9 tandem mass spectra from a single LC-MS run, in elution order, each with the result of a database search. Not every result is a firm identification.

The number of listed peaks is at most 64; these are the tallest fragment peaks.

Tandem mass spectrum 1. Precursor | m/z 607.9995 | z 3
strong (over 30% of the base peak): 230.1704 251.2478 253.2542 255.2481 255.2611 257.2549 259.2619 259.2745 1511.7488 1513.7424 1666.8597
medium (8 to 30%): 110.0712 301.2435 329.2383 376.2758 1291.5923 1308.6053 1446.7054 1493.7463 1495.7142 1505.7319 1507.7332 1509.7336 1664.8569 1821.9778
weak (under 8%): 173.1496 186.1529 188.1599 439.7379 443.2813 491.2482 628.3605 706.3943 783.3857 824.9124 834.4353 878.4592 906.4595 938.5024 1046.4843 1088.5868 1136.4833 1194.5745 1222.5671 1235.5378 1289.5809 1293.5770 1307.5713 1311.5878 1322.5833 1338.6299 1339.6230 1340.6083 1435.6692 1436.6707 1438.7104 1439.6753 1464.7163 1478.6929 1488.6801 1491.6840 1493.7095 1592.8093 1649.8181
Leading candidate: none found

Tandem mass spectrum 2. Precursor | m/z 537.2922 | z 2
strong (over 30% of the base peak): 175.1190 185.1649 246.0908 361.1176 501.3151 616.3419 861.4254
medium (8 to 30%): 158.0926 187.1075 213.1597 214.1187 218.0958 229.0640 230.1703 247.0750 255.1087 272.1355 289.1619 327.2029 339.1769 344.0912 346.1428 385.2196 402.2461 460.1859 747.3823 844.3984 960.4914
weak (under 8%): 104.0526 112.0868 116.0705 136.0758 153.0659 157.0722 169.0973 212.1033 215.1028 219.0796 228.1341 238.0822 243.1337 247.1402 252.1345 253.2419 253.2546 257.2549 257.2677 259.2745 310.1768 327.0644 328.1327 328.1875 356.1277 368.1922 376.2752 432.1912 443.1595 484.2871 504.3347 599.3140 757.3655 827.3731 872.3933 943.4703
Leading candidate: LVNMDVLNR
Chance of being right: 99%
Chemical formula: C45H80N14O14S
What each peak is: [(175.1190, "y1"), (289.1619, "y2"), (402.2461, "y3"), (501.3151, "y4"), (616.3419, "y5"), (747.3823, "y6"), (861.4254, "y7"), (960.4914, "y8"), (213.1597, "b2"), (327.2029, "b3"), (158.0926, "y1-NH3"), (272.1355, "y2-NH3"), (385.2196, "y3-NH3"), (484.2871, "y4-NH3"), (599.3140, "y5-NH3"), (844.3984, "y7-NH3"), (943.4703, "y8-NH3"), (310.1768, "b3-NH3"), (185.1649, "a2"), (187.1075, "int. DV-CO"), (214.1187, "int. VN"), (215.1028, "int. DV"), (218.0958, "int. NM-CO"), (219.0796, "int. MD-CO"), (228.1341, "int. LN"), (246.0908, "int. NM"), (247.0750, "int. MD"), (328.1875, "int. DVL"), (346.1428, "int. MDV"), (361.1176, "int. NMD"), (460.1859, "int. VNMD"), (104.0526, "Imm-M"), (112.0868, "Imm-R-NH3")]

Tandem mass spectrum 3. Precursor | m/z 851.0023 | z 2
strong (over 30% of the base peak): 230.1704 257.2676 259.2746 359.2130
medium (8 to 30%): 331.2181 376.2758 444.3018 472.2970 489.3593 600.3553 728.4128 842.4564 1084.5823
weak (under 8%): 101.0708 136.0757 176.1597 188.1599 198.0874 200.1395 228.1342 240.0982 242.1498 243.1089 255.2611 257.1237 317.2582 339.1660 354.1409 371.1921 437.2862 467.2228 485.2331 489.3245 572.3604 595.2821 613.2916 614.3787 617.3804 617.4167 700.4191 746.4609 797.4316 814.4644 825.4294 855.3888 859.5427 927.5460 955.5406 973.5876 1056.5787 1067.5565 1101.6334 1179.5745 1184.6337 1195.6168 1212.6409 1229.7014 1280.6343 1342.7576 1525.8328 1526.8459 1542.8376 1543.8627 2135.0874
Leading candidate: no peptide assigned

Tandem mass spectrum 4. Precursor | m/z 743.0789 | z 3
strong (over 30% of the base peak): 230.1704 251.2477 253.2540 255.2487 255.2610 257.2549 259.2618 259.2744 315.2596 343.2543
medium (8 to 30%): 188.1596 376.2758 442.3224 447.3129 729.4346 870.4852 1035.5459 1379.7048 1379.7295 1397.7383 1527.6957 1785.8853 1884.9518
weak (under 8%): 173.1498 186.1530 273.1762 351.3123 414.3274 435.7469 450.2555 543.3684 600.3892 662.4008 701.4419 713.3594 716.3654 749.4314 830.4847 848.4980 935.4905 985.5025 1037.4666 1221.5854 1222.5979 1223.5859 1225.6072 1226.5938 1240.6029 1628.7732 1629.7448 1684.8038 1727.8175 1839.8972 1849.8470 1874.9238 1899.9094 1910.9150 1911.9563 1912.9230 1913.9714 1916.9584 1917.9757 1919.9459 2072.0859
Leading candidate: (tmt)-IVTGETPTTIDVSNTAK(tmt) with a sodium ion in place of a proton (+21.982 Da) (unlocalised)
Chance of being right: 90%
What each peak is: [(376.2758, "y1"), (447.3129, "y2"), (662.4008, "y4"), (749.4314, "y5"), (848.4980, "y6"), (985.5025, "y7"), (1397.7383, "y11"), (1785.8853, "y15"), (1884.9518, "y16"), (343.2543, "b1"), (442.3224, "b2"), (543.3684, "b3"), (600.3892, "b4"), (729.4346, "b5"), (830.4847, "b6"), (1379.7295, "b11"), (315.2596, "a1"), (414.3274, "a2"), (701.4419, "a5"), (230.1704, "whole tag")]

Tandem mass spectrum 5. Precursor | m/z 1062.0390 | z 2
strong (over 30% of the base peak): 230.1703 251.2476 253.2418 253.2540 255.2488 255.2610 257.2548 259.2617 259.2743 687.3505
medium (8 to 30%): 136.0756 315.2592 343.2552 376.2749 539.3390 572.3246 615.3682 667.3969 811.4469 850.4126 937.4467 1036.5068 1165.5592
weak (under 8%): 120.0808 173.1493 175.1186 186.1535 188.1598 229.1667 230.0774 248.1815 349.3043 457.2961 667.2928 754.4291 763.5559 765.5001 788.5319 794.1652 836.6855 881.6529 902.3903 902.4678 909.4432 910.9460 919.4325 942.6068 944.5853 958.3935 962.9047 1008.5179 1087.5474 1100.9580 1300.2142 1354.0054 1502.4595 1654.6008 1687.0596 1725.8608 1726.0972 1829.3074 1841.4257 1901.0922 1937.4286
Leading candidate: (tmt)-LNN(deam)DYSVEFGSQYK(tmt)
Chance of being right: 95%
Chemical formula: C90[13C]8H145N19[15N]2O31
What each peak is: [(376.2749, "y1"), (539.3390, "y2"), (667.3969, "y3"), (754.4291, "y4"), (811.4469, "y5"), (343.2552, "b1"), (457.2961, "b2"), (572.3246, "b3"), (687.3505, "b4"), (850.4126, "b5"), (937.4467, "b6"), (1036.5068, "b7"), (1165.5592, "b8"), (919.4325, "b6-H2O"), (315.2592, "a1"), (1008.5179, "a7"), (120.0808, "Imm-F"), (136.0756, "Imm-Y"), (230.1703, "whole tag")]

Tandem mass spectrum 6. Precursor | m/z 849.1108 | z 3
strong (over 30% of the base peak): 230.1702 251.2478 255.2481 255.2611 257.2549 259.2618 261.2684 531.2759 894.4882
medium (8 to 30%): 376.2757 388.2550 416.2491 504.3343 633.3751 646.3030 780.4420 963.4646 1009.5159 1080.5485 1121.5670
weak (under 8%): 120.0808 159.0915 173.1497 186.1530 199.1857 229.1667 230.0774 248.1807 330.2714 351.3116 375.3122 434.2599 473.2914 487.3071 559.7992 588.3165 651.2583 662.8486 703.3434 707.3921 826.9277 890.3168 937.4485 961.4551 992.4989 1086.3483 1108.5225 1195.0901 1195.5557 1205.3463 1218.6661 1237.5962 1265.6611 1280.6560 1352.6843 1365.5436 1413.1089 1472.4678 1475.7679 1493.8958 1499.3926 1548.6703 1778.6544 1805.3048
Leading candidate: (tmt)-WN(deam)DK(tmt)DFSIAN(deam)NFEQK(tmt)
Chance of being right: 98%
Chemical formula: C107[13C]12H176N23[15N]3O35
What each peak is: [(376.2757, "y1"), (504.3343, "y2"), (633.3751, "y3"), (780.4420, "y4"), (894.4882, "y5"), (1009.5159, "y6"), (1080.5485, "y7"), (1280.6560, "y9"), (416.2491, "b1"), (531.2759, "b2"), (646.3030, "b3"), (559.7992, "b5^2"), (1265.6611, "b6"), (1352.6843, "b7"), (487.3071, "y2-NH3"), (992.4989, "y6-NH3"), (588.3165, "y8-H2O^2"), (388.2550, "a1"), (703.3434, "int. N(deam)DK(tmt)D"), (707.3921, "int. K(tmt)DFS"), (120.0808, "Imm-F"), (159.0915, "Imm-W"), (230.1702, "whole tag")]

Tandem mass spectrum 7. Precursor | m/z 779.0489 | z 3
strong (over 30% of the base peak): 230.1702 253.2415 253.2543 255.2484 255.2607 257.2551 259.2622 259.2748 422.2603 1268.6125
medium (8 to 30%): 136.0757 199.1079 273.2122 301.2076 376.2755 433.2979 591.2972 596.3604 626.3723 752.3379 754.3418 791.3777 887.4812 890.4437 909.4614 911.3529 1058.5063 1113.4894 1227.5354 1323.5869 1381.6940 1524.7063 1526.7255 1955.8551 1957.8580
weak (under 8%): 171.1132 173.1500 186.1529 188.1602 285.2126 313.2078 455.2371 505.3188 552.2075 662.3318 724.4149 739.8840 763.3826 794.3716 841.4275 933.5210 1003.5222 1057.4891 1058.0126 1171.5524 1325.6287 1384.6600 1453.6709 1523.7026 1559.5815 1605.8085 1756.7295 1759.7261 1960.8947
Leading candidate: (tmt)-M(ox)YDAEVIPFDYQYGK(tmt) plus a sodium ion in place of a proton (+21.982 Da), site not determined
Chance of being right: 40%
What each peak is: [(376.2755, "y1"), (433.2979, "y2"), (596.3604, "y3"), (724.4149, "y4"), (887.4812, "y5"), (1171.5524, "y7"), (1268.6125, "y8"), (1381.6940, "y9"), (591.2972, "b3-CH4SO"), (662.3318, "b4-CH4SO"), (791.3777, "b5-CH4SO"), (890.4437, "b6-CH4SO"), (1003.5222, "b7-CH4SO"), (1384.6600, "b10-CH4SO"), (136.0757, "Imm-Y"), (230.1702, "whole tag")]

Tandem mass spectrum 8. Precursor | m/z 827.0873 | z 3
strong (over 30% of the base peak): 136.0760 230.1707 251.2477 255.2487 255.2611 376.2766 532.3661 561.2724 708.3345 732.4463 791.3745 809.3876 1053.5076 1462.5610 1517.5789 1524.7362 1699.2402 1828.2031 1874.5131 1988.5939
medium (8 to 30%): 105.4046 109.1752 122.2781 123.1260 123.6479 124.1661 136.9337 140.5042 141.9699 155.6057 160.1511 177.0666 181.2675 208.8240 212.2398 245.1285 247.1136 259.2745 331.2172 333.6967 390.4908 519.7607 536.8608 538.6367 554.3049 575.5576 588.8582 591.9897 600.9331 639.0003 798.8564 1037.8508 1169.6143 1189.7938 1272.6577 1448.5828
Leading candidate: (tmt)-SEDFTPFM(ox)VN(deam)GIYAEGVK(tmt)
Chance of being right: 70%
What each peak is: [(376.2766, "y1"), (532.3661, "y3"), (732.4463, "y5"), (561.2724, "b3"), (708.3345, "b4"), (809.3876, "b5"), (1053.5076, "b7"), (791.3745, "b5-H2O"), (136.0760, "Imm-Y"), (230.1707, "whole tag")]

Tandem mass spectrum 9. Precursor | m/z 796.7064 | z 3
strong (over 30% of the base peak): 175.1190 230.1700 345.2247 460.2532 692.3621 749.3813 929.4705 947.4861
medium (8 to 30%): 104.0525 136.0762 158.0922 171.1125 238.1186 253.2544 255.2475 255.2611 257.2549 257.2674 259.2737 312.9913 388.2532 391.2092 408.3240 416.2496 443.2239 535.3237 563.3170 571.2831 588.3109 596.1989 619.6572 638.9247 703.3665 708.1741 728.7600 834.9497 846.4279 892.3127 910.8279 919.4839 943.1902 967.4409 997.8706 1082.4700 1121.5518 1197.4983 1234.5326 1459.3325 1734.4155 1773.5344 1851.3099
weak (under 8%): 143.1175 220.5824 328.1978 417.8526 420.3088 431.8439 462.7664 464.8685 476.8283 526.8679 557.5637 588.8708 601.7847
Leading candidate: (tmt)-WFEGPTMIDDSYEQN(deam)GIR
Chance of being right: 99%
Chemical formula: C103[13C]4H155N24[15N]O35S
What each peak is: [(175.1190, "y1"), (345.2247, "y3"), (460.2532, "y4"), (588.3109, "y5"), (967.4409, "y8"), (1082.4700, "y9"), (1197.4983, "y10"), (416.2496, "b1"), (563.3170, "b2"), (692.3621, "b3"), (749.3813, "b4"), (846.4279, "b5"), (947.4861, "b6"), (158.0922, "y1-NH3"), (328.1978, "y3-NH3"), (443.2239, "y4-NH3"), (571.2831, "y5-NH3"), (929.4705, "b6-H2O"), (388.2532, "a1"), (535.3237, "a2"), (919.4839, "a6"), (143.1175, "int. GI-CO"), (171.1125, "int. GI"), (104.0525, "Imm-M"), (136.0762, "Imm-Y"), (230.1700, "whole tag")]

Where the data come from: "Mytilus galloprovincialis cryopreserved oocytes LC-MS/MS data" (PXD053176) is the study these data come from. The sample was obtained from Mytilus galloprovincialis. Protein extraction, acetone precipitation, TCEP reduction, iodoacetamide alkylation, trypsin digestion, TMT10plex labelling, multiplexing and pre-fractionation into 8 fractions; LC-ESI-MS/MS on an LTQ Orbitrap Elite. Recorded for this sample: material: oocytes; multiplexed conditions: seawater control, DMSO 1.5 M, ethylene glycol 1.5 M, each cryoprotectant with flash freezing or monitored slow freezing; fraction: 4. The protease used was trypsin. Mass spectrometer used: LTQ Orbitrap Elite.